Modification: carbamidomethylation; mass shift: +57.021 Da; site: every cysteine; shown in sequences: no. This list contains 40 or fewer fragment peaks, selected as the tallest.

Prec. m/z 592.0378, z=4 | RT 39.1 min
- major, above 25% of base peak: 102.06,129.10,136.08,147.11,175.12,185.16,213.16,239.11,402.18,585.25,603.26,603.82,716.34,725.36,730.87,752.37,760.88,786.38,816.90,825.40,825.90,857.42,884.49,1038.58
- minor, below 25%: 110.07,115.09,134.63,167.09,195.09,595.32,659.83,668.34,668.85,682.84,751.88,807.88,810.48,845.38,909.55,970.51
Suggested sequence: THYSNIEANESEEVRQFRR
Estimated confidence: 0.99
Other contenders: none in contention
Mods: none
Error: +0.6 ppm
Intensity explained: 63%
Bonds covered: 9 of 18
Protein: Calpain small subunit 1 (CAPNS1, P04632)
Position in protein: 85-103
Precursor neutral mass: 2364.122 Da
Assigned peaks: 102.06 [E immonium], 110.07 [H immonium], 136.08 [Y immonium], 175.12 [y(1)], 239.11 [b(2)], 402.18 [b(3)], 585.25 [b(5)-H2O], 595.32 [y(9)-NH3^2], 603.26 [b(5)], 603.82 [y(9)^2], 659.83 [y(10)-NH3^2], 668.34 [y(10)^2], 716.34 [b(6)], 725.36 [y(11)^2], 751.88 [y(12)-H2O^2], 752.37 [y(12)-NH3^2], 760.88 [y(12)^2], 816.90 [y(13)-NH3^2], 825.40 [y(13)^2], 825.90 [y(13)^2+i], 845.38 [b(7)]

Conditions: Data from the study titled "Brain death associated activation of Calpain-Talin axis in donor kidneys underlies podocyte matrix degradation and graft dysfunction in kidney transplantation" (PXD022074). The biological source of the sample is Homo sapiens. Experimental condition: run type: fraction series; material: kidney cortex biopsy, pooled; fraction: gel slice 18. The sample was digested using trypsin. MS instrument: Q Exactive HF.